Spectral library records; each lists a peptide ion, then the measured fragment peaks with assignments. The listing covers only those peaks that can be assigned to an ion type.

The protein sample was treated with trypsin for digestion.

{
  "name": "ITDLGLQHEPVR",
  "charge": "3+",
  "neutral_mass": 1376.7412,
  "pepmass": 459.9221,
  "mzs": [101.070, 110.071, 175.119, 201.123, 215.139, 217.083, 229.118, 286.140, 371.241, 387.187, 500.283, 637.341, 747.392, 765.402, 935.507, 1048.594, 1163.619, 1264.665],
  "intensities": [13, 22, 29, 28, 14, 19, 13, 23, 51, 14, 34, 75, 29, 65, 100, 54, 44, 52],
  "ann": ["immonium Q", "immonium H", "y1", "int DL-CO", "b2", "int TD", "int DL", "int DLG", "y3", "int TDLG", "y4", "y5", "y6-H2O", "y6", "y8", "y9", "y10", "y11"]
}
Confidence in the match: 0.99

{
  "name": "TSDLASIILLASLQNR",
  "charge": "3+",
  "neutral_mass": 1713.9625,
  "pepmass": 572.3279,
  "mzs": [161.092, 173.129, 175.119, 201.124, 242.150, 304.113, 417.219, 530.310, 557.258, 617.337, 670.344, 688.369, 783.424, 801.454, 914.539],
  "intensities": [10, 10, 13, 11, 18, 10, 17, 18, 15, 70, 36, 100, 17, 71, 33],
  "ann": ["a2", "int SI-CO", "y1", "int SI", "int LQ", "b3", "y3", "y4", "b6-H2O", "y5", "b7-H2O", "y6", "b8-H2O", "y7", "y8"]
}
Confidence in the match: 0.99